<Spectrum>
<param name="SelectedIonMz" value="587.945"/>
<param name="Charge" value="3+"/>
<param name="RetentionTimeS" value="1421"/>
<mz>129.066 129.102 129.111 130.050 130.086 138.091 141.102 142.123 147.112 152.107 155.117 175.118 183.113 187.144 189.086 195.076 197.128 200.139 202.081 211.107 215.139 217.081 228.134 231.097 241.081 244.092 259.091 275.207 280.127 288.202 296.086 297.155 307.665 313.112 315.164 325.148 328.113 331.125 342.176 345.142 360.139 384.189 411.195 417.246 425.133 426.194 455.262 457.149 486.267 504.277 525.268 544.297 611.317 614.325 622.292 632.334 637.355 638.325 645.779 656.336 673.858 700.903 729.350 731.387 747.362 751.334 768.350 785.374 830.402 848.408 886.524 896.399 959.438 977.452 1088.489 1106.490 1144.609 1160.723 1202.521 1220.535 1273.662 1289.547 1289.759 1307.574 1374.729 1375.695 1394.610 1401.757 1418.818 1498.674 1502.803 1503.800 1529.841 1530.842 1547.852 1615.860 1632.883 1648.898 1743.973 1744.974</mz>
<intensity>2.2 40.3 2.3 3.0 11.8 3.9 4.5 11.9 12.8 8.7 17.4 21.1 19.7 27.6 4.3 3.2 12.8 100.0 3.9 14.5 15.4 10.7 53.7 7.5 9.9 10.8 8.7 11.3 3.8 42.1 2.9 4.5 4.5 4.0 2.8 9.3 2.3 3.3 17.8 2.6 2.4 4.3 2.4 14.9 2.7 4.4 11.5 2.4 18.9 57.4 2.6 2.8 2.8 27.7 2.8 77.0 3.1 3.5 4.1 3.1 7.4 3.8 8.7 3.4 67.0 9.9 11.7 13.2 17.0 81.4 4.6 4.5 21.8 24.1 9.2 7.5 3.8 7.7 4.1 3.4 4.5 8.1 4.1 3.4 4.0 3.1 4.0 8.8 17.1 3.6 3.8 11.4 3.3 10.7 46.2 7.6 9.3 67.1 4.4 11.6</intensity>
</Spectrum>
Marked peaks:
mz,ion
175.12,y1 +R
288.20,y2 +I
417.25,y3 +E
504.28,y4 +S
632.33,y5 +Q
747.36,y6 +D
848.41,y7 +T
977.45,y8 +E
1106.49,y9 +E
1220.54,y10 +N
1307.57,y11 +S
228.13,b2 +NL
342.18,b3 +N
455.26,b4 +L
656.34,b6 +SN
785.37,b7 +E
486.27,y4-H2O
614.33,y5-H2O
307.67,y5-H2O++
729.35,y6-H2O
830.40,y7-H2O
959.44,y8-H2O
1088.49,y9-H2O
1202.52,y10-H2O
1289.55,y11-H2O
645.78,y11-NH3++
211.11,b2-NH3
325.15,b3-NH3
525.27,b5-NH3
638.33,b6-H2O
768.35,b7-NH3
200.14,a2
189.09,internal TD-CO
202.08,internal SN
217.08,internal TD
231.10,internal ET
241.08,internal EE-H2O
244.09,internal NE
259.09,internal EE
297.16,internal NLS-H2O
313.11,internal SNE-H2O
315.16,internal NLS
331.13,internal SNE
345.14,internal TDQ
360.14,internal EET
First choice: NLNLSNEETDQSEIR 0.99
Formula: C70H116N22O31
Backbone bonds with an ion: 13 of 14
Taxon: Homo sapiens
Residues the ladder does not order: N1-L2

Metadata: The sample was prepared from Homo sapiens. Proteins were digested with trypsin. Fragmentation was carried out by HCD, with Q Exactive as the instrument.